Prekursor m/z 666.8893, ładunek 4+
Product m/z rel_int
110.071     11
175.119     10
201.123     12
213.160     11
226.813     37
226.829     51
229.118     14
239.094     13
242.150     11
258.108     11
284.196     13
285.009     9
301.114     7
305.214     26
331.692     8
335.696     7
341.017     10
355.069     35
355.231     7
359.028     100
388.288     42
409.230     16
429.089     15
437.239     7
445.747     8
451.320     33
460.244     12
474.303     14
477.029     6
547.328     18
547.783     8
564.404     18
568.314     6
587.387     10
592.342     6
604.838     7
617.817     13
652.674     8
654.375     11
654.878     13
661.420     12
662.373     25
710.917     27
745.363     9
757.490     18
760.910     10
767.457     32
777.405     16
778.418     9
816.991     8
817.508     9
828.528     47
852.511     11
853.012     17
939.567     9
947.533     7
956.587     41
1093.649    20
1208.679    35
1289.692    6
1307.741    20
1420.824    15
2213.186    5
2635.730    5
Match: LDK(tmtpro)NDAAVLLVDHQAGLLSLVR (confidence 99%)
Modified residues: a TMTpro tag on K3; Molecular formula: C112[13C]7H203N31[15N]2O35; Calculated mass: 2663.5295 Da; Explained intensity: 50%
Marked peaks: {"175.12": "y1 +R", "474.30": "y4 +SLV", "587.39": "y5 +L", "757.49": "y7 +GL", "828.53": "y8 +A", "956.59": "y9 +Q", "1093.65": "y10 +H", "547.33": "y10^2", "1208.68": "y11 +D", "604.84": "y11^2", "1307.74": "y12 +V", "654.38": "y12^2", "1420.82": "y13 +L", "710.92": "y13^2", "767.46": "y14^2 +L", "816.99": "y15^2 +V", "852.51": "y16^2 +A", "229.12": "b2 +LD", "661.42": "b3 +K(tmtpro)", "445.75": "b5^2 +ND", "939.57": "y9-NH3", "437.24": "b5-NH3^2", "201.12": "a2", "242.15": "int(AAV)", "258.11": "int(DAA)", "284.20": "int(AVL)", "301.11": "int(NDA)", "355.23": "int(AAVL)", "777.41": "int(DK(tmtpro)ND)", "110.07": "immonium H", "305.21": "tag ion", "654.88": "y12^2 M+1", "853.01": "y16^2 M+1"}

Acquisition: Proteins were subjected to digestion with trypsin. Recorded on Orbitrap Fusion Lumos.